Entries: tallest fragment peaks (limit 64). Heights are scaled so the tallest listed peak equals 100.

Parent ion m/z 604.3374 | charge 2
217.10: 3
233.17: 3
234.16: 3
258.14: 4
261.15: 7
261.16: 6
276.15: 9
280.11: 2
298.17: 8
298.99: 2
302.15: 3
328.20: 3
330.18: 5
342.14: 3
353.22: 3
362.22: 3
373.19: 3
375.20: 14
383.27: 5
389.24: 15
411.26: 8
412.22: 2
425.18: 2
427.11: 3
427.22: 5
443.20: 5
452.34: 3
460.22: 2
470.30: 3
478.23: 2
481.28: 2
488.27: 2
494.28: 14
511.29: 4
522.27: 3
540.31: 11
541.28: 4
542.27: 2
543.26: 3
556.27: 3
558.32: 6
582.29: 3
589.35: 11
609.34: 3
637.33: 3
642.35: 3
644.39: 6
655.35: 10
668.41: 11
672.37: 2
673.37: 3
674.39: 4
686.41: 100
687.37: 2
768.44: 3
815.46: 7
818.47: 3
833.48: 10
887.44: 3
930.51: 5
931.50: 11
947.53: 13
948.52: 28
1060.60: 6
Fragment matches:
mz,ion
276.15,y2
389.24,y3
589.35,y5
686.41,y6
833.48,y7
947.53,y8
1060.60,y9
261.16,b2
375.20,b3
522.27,b4
258.14,y2-H2O
470.30,y4-H2O
668.41,y6-H2O
815.46,y7-H2O
930.51,y8-NH3
494.28,a4
298.17,internal-PTV
411.26,internal-PTVL
460.22,internal-NFPT
Interpretation: FLNFPTVLEK (0.99)
Modifications: none
Elemental formula: C59H90N12O15
Monoisotopic mass: 1206.6649 Da
Backbone bonds with an ion: 7 of 9
Taxon: Schizosaccharomyces pombe

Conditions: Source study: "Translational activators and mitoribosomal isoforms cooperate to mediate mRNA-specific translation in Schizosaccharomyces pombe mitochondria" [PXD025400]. Sampled organism(s): Schizosaccharomyces pombe 927. Recorded for this sample: material: mitochondria; extract: anti-cMyc immunoprecipitate. The proteins were cleaved with trypsin. Acquisition was done on timsTOF Pro.